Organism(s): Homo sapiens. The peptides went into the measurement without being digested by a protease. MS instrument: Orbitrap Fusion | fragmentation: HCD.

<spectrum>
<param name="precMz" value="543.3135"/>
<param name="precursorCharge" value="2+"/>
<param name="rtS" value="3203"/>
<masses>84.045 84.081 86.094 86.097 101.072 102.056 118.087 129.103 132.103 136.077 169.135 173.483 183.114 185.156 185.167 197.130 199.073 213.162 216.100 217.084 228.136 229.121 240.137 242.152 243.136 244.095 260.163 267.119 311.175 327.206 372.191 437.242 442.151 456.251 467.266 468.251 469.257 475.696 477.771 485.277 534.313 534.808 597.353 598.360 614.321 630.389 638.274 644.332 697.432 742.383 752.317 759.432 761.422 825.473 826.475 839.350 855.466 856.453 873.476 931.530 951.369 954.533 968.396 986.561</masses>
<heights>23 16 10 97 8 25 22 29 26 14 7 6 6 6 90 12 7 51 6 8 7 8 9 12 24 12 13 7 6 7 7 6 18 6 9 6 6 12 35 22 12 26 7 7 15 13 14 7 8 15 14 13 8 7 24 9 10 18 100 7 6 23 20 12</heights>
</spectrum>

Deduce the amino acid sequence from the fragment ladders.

The precursor is at m/z 543.3135, its charge is 2+, and its neutral mass is 1084.612 Da.

y series, C-terminal end first, starting from the mass of water plus a proton (19.018):
y1 132.103: +113.085 = L/I
y2 260.163: +128.060 = Q
y? 630.389: +370.226 = residues not identified by this step
y? 759.432: +129.043 = E
y? 873.476: +114.044 = N
y? 986.561: +113.085 = L/I
Step from the last y ion to MH+: 99.06 = V

b-ion ladder, read starting at the N-terminus, from a single proton (1.007):
b2 213.162: +212.155 = maybe L/I + V; order not shown
b3 327.206: +114.044 = N
b4 456.251: +129.045 = E
b6 697.432: +241.181 = maybe K + L/I; order not shown
b7 826.475: +129.043 = E
b8 954.533: +128.058 = Q
From the last b ion to the whole peptide (MH+, less water): 113.08 = L/I

Putting the steps together: VLNE{241.181}EQL. This is not a full sequence. Mass does not tell L from I, so L stands for either.

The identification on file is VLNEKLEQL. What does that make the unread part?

241.181: KL, 241.179 by calculation
The whole peptide comes to 1084.613 Da, against 1084.612 measured.

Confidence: very high, 99%
Peak identities:
Imm-E-H2O: 84.045
Imm-K-NH3: 84.081
Imm-L/I: 86.097
Imm-Q: 101.072
Imm-E: 102.056
y1: 132.103
a2: 185.167
b2: 213.162
int. NE-CO: 216.100
int. LN: 228.136
y2-H2O: 242.152
y2-NH3: 243.136
int. NE: 244.095
y2: 260.163
b3: 327.206
int. NEK: 372.191
y7++: 437.242
b4: 456.251
b8-NH3++: 469.257
b8++: 477.771
int. LNEK: 485.277
precursor-H2O++: 534.313
precursor-NH3++: 534.808
y5: 630.389
b6: 697.432
y6: 759.432
b7: 826.475
y7-H2O: 855.466
y7-NH3: 856.453
y7: 873.476
b8: 954.533
y8: 986.561
Further peaks fit a co-eluting peptide: YMM(ox)PVNSEV [z=2] - y1 118.087, b3 442.151, b5 638.274, y6 644.332, b6 752.317, b7 839.350, b8 968.396